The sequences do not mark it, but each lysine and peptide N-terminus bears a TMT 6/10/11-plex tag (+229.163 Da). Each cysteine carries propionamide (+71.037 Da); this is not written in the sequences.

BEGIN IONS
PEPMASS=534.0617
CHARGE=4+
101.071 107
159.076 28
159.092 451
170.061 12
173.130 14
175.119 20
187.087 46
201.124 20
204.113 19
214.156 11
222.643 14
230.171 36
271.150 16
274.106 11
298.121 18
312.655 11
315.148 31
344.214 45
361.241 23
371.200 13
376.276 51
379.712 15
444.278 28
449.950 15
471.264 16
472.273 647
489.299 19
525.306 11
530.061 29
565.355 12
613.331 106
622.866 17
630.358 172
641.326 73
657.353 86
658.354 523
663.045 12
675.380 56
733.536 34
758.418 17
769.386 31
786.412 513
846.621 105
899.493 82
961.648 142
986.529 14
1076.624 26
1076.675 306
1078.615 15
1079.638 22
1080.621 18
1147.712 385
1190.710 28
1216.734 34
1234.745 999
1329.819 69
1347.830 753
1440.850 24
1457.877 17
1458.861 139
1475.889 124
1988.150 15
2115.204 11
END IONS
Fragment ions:
101.071: Q immonium
159.076: internal-SA
159.092: W immonium
173.130: internal-LS-CO
201.124: internal-LS
230.171: intact tag
274.106: internal-SAD
315.148: internal-QW
344.214: b1
376.276: y1
444.278: a2
449.950: y8+++
472.273: b2
565.355: y6-H2O++
630.358: a3
641.326: b3-NH3
658.354: b3
733.536: y2
758.418: a4
769.386: b4-NH3
786.412: b4
846.621: y3
899.493: b5
961.648: y4
986.529: b6
1076.675: y5
1147.712: y6
1216.734: y7-H2O
1234.745: y7
1329.819: y8-H2O
1347.830: y8
1457.877: y9-H2O
1458.861: y9-NH3
1475.889: y9
Best hit: NQWQLSADDLKK, confident, 99%
Modifications: only the fixed ones | Calculated monoisotopic mass: 2132.2198 Da | Explained intensity: 89% | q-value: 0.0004 | Organism: Mus musculus | Precursor neutral mass: 2132.218 Da | Stretches of unproven order: none

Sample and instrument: Species sampled: Mus musculus. Sample conditions: material: brain myelin; mixed conditions: wild type and FA2H knockout at 6, 13 and 17 months. The proteins had been digested by trypsin. MS instrument: LTQ Orbitrap Velos. The software merged each recognised isotope cluster into one peak at charge 1.